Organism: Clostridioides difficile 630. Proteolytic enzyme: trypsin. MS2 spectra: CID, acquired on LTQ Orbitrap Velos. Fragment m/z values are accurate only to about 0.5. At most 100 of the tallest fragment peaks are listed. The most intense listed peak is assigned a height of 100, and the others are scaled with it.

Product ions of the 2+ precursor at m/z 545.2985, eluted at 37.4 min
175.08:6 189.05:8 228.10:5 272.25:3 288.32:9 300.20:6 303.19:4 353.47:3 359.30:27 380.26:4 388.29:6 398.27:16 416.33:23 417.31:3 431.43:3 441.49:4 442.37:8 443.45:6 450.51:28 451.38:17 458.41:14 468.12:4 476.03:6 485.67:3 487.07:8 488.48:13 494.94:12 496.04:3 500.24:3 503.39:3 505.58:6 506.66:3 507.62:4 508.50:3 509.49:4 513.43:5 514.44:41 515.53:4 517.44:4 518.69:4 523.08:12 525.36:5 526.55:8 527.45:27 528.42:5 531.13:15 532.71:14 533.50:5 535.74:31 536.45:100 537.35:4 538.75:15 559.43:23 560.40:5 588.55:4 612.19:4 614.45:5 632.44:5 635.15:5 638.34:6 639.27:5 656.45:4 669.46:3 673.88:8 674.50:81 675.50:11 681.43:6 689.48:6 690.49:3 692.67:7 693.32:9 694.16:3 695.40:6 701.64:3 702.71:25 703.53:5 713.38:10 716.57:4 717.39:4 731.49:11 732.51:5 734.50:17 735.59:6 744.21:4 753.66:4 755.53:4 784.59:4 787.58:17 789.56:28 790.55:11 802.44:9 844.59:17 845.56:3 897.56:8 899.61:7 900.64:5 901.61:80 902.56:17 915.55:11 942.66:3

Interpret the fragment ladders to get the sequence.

The precursor sits at m/z 545.2985 with charge 2+, so the neutral mass is 1088.582 Da.

In the y series, reading runs from the C-terminus and begins at water plus a proton (19.018):
y2 288.32: +269.30 = possibly L/I + R (order not shown)
y3 359.30: +70.98 = A
y4 458.41: +99.11 = V
y5 559.43: +101.02 = T
y6 674.50: +115.07 = D
y7 787.58: +113.08 = L/I
y8 844.59: +57.01 = G
y9 901.61: +57.02 = G
MH+ minus the last y ion: 187.98 = possibly G + M, or S + T (order not shown)

b series, N-terminal end first, starting from the mass of a proton (1.007):
b? 303.19: +302.18 = a stretch that the mass alone does not identify
b? 416.33: +113.14 = L/I
b? 632.44: +216.11 = possibly C + L/I, or D + T, or E + S (order not shown)
b? 731.49: +99.05 = V
b? 802.44: +70.95 = A
b? 915.55: +113.11 = L/I
From the last b ion to the whole peptide (MH+ - H2O): 156.03 = R

Combined: [187.98]GGLDTVALR. These steps give only the mass of each gap. Any L could be I.

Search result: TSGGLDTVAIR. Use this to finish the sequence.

187.98 = TS (calculated 188.080)
Peptide mass: 1088.583 Da (calculated).

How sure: 99%
Interpreted peaks:
mz,ion
288.32,y2
359.30,y3
458.41,y4
559.43,y5
674.50,y6
787.58,y7
844.59,y8
901.61,y9
494.94,y10++
303.19,b4
416.33,b5
632.44,b7
731.49,b8
802.44,b9
915.55,b10
656.45,y6-H2O
228.10,b3-H2O
398.27,b5-H2O
614.45,b7-H2O
713.38,b8-H2O
897.56,b10-H2O
536.45,parent-H2O++
417.31,b5 13C
560.40,y5 13C
675.50,y6 13C
732.51,b8 13C
845.56,y8 13C
902.56,y9 13C